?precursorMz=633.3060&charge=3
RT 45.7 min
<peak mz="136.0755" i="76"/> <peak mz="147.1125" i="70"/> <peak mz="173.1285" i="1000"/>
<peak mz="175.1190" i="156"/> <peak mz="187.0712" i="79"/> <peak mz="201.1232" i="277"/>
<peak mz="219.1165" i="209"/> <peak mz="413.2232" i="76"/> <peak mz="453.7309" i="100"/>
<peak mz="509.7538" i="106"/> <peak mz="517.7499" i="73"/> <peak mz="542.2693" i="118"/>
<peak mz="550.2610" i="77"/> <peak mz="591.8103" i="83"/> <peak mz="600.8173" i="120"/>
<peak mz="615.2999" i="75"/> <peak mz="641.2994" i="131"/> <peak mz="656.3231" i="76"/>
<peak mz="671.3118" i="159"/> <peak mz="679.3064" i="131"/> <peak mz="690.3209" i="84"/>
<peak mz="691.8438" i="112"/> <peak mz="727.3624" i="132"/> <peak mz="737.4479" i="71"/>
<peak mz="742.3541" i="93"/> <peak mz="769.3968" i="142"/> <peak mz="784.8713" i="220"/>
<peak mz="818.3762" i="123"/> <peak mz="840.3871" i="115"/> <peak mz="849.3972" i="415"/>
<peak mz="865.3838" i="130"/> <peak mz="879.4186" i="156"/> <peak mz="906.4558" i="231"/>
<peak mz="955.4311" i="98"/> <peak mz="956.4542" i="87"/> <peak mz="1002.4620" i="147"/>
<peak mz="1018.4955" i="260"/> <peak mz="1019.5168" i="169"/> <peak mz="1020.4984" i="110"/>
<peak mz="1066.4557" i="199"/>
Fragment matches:
m/z 136.0755: imm(Y)
m/z 173.1285: a2
m/z 175.1190: y1
m/z 187.0712: int(DA)
m/z 201.1232: b2
m/z 453.7309: y7^2
m/z 591.8103: y9^2
m/z 641.2994: y5
m/z 656.3231: y10^2
m/z 691.8438: y11^2
m/z 727.3624: y12^2
m/z 769.3968: y6
m/z 784.8713: y13^2
m/z 840.3871: y14-H2O^2
m/z 849.3972: y14^2
m/z 906.4558: y7
Match: SLEDAAEYIHKAEHER (0.99)
Molecular formula: C81H124N24O29
Monoisotopic mass: 1896.8966 Da
Precursor mass error: -0.2 ppm
Intensity explained: 53%
Bond coverage: 10 of 15
Taxon: Mus musculus
Neutral mass: 1896.896 Da
Probably co-isolated: SISNWEVM(ox)ER (2+), giving y4 550.2610, y5 679.3064, y6 865.3838, y8 1066.4557

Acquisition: The biological source of the sample is Mus musculus. Digestion enzyme: trypsin. MS instrument: Q Exactive HF-X | fragmentation: HCD.